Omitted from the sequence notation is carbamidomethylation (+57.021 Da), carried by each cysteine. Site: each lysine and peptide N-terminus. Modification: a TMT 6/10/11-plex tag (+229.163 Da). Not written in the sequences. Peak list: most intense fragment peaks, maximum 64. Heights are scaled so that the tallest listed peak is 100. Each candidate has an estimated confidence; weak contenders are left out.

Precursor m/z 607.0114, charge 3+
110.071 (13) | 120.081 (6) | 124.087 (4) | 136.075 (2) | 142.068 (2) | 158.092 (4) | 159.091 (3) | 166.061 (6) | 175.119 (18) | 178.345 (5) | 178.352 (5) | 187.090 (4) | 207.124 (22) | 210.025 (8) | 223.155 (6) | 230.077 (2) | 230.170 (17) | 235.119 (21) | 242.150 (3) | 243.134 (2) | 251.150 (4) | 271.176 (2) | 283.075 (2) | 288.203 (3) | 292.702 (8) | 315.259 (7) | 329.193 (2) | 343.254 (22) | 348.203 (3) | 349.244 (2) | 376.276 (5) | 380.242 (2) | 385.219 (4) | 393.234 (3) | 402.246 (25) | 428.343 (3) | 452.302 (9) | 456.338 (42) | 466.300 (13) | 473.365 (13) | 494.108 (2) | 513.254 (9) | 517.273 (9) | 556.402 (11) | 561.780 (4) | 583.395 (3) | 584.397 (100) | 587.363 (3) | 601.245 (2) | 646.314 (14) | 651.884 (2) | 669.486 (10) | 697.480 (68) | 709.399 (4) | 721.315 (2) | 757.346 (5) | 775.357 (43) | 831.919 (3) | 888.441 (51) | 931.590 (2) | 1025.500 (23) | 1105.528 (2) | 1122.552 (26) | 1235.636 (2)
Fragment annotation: 175.12: y1 +R | 288.20: y2 +L | 402.25: y3 +N | 517.27: y4 +D | 646.31: y5 +E | 775.36: y6 +E | 888.44: y7 +I | 1025.50: y8 +H | 513.25: y8(2+) | 1122.55: y9 +P | 561.78: y9(2+) | 1235.64: y10 +L | 343.25: b1 +L | 456.34: b2 +L | 584.40: b3 +Q | 697.48: b4 +L | 931.59: b6 +PH | 466.30: b6(2+) | 587.36: b8(2+) +IE | 651.88: b9(2+) +E | 709.40: b10(2+) +D | 158.09: y1-17 | 271.18: y2-17 | 385.22: y3-17 | 757.35: y6-18 | 1105.53: y9-17 | 315.26: a1 | 428.34: a2 | 556.40: a3 | 669.49: a4 | 207.12: int. PH-28 | 223.16: int. HI-28 | 230.08: int. DN | 235.12: int. PH | 242.15: int. LQ | 243.13: int. IE | 251.15: int. HI | 348.20: int. LPH | 721.32: int. PHIEED | 110.07: imm. H | 230.17: tag ion
Hits:
* LLQLPHIEEDNLR (prob. 0.99)
Modifications: only the fixed ones
Monoisotopic mass: 1818.0202 Da
Precursor mass error: -4.3 ppm
Cleavages seen: 12 of 12
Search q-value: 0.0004
Measured neutral mass: 1818.012 Da
Order taken from the database: none

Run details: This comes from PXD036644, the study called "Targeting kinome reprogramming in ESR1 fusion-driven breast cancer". Organisms in this study: Homo sapiens and Mus musculus. Conditions of this sample: material: patient-derived xenograft tumor; clinical group: ER-positive breast cancer; fraction: 05. Protein digestion was performed with trypsin. Fragmentation: HCD; instrument: LTQ Orbitrap.